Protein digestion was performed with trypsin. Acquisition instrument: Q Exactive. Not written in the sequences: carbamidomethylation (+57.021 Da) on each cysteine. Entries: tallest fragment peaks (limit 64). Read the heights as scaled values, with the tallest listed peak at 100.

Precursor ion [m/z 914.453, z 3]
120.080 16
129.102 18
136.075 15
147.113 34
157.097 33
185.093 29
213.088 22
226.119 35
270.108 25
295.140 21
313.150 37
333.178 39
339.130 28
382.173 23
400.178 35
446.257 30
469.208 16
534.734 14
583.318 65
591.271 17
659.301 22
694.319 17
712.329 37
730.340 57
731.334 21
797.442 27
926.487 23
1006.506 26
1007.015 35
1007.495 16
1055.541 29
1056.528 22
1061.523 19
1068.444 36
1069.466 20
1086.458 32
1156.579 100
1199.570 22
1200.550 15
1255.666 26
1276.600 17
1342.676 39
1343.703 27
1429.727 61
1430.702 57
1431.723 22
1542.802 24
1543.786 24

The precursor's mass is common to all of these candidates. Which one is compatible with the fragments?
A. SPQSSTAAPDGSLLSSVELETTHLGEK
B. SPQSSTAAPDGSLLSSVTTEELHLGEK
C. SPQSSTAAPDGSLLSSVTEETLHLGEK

The answer is C, SPQSSTAAPDGSLLSSVTEETLHLGEK. Count of matched b and y ions: 17 for A, 18 for B and 20 for C.

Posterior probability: 99%
Fragment annotation: [(129.102, "y1-H2O"), (147.113, "y1"), (157.097, "a2"), (185.093, "b2"), (213.088, "int(PD)"), (226.119, "int(PQ)"), (270.108, "int(PDG)"), (295.140, "b3-H2O"), (313.150, "b3"), (333.178, "y3"), (382.173, "b4-H2O"), (400.178, "b4"), (446.257, "y4"), (469.208, "b5-H2O"), (583.318, "y5"), (659.301, "b7"), (712.329, "b8-H2O"), (730.340, "b8"), (797.442, "y7"), (926.487, "y8"), (1006.506, "y19 2+"), (1007.015, "y19 2+ isotope"), (1055.541, "y9"), (1068.444, "b12-H2O"), (1086.458, "b12"), (1156.579, "y10"), (1199.570, "b13"), (1255.666, "y11"), (1342.676, "y12"), (1429.727, "y13"), (1542.802, "y14")]